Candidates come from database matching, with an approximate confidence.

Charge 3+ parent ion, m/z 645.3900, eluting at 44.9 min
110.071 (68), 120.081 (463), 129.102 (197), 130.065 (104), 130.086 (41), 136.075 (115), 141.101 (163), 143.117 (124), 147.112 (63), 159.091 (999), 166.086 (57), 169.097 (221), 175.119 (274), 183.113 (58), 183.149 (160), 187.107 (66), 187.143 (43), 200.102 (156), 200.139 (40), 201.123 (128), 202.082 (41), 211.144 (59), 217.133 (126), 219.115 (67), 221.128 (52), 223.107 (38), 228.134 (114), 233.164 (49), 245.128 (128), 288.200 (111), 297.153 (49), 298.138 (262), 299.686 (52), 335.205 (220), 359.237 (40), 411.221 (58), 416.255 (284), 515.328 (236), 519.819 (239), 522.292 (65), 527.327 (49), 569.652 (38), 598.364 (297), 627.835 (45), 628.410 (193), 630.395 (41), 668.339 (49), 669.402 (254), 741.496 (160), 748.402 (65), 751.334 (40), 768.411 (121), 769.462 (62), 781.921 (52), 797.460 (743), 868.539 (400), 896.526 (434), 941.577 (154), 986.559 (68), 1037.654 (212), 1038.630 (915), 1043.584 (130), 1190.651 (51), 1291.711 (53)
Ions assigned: {"141.101": "PA-CO internal", "169.097": "PA internal", "175.119": "y1", "183.113": "TV-H2O internal", "200.102": "AQ internal", "200.139": "QV-CO internal", "201.123": "TV internal", "228.134": "QV internal", "288.200": "y2", "298.138": "PAQ[Deamidated] internal", "299.686": "b6²⁺", "335.205": "b7²⁺", "359.237": "y3", "411.221": "PAQ[Deamidated]L internal", "416.255": "y4", "515.328": "y5", "519.819": "y10²⁺", "527.327": "b5", "598.364": "b6", "628.410": "y6", "669.402": "b7", "741.496": "y7", "769.462": "a8", "797.460": "b8", "868.539": "a9", "896.526": "b9", "941.577": "y9", "1038.630": "y10"}
Call: RLTVGAAQVPAQ[Deamidated]LLVGALR (99%)
PTMs: deamidation on Q12 | Chemical formula: C86H152N26O24 | Calculated monoisotopic mass: 1933.1473 Da | Precursor error: +0.5 ppm | Cleavages seen: 13 of 18 | Order taken from the database: R1-G5, A11-Q12

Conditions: Sample species: Homo sapiens. Precursor fragmentation: HCD.